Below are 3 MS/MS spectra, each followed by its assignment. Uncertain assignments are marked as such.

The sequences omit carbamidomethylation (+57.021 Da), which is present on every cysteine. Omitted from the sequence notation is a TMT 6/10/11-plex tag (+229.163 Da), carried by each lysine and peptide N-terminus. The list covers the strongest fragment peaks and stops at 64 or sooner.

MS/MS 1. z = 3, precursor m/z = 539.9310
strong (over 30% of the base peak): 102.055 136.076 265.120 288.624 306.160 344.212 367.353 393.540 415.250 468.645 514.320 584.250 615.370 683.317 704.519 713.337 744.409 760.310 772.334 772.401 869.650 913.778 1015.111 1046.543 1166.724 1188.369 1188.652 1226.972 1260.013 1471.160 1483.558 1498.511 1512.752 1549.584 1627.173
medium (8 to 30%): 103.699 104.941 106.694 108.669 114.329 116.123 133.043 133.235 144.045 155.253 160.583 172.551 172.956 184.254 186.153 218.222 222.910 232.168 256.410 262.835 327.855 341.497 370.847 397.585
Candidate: NAVEEYVYDMR
Confidence in the match: 0.99
Modifications: only the fixed ones
Elemental formula: C68[13C]4H109N16[15N]O23S
Precursor error: +0.3 ppm
Neutral mass: 1616.771 Da
Assignments: 136.08 imm(Y); 772.40 b5; 306.16 y2; 415.25 b2; 683.32 y5; 514.32 b3; 344.21 b1; 584.25 y4; 744.41 a5; 102.06 imm(E)

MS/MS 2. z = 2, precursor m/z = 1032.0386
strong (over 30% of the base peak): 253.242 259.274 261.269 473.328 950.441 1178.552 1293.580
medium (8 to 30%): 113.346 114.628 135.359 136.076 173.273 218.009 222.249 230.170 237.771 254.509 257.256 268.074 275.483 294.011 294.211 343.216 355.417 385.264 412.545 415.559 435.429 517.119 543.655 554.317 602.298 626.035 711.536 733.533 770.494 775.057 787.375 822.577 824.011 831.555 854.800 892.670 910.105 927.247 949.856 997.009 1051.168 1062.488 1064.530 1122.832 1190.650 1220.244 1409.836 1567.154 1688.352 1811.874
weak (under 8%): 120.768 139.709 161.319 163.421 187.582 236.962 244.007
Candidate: GDEAQGYLDDPTVPK
Confidence in the match: 0.90
Modifications: only the fixed ones
Elemental formula: C85[13C]8H145N19[15N]2O31
Precursor error: +0.1 ppm
Neutral mass: 2062.063 Da
Assignments: 1293.58 b10; 473.33 y2; 1178.55 b9; 950.44 b7; 230.17 cleaved tag; 770.49 y5; 787.38 b6; 602.30 b4; 136.08 imm(Y)

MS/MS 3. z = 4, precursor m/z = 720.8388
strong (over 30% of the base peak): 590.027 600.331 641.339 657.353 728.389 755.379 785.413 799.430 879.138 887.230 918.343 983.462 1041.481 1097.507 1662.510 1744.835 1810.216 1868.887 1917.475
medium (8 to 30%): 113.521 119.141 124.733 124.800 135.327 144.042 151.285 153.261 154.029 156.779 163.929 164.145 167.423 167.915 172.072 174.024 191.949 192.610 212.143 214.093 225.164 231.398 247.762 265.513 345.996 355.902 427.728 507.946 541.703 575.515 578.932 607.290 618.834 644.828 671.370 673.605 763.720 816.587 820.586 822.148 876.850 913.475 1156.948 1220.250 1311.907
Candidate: GQGAGAGAGTGGGGGQGGGGQGGGGGGGGGGPPQRS
Confidence in the match: 0.60
Neutral mass: 2879.326 Da
Assignments: 1097.51 y14; 600.33 b5; 728.39 b7; 983.46 y12; 755.38 y8; 799.43 b8; 641.34 y6; 671.37 b6; 172.07 internal-GGG

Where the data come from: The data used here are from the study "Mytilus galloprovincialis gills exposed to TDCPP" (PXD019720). Material from Mytilus galloprovincialis was analysed. Sample conditions: run type: fraction series; material: gills; mixed conditions: control, solvent control (acetone) and TDCPP 10 µg/L at 7 and 28 days; extract: high pH reversed-phase peptide fraction; fraction: fraction 2. The proteins were cleaved with trypsin. Data were collected on LTQ Orbitrap Elite.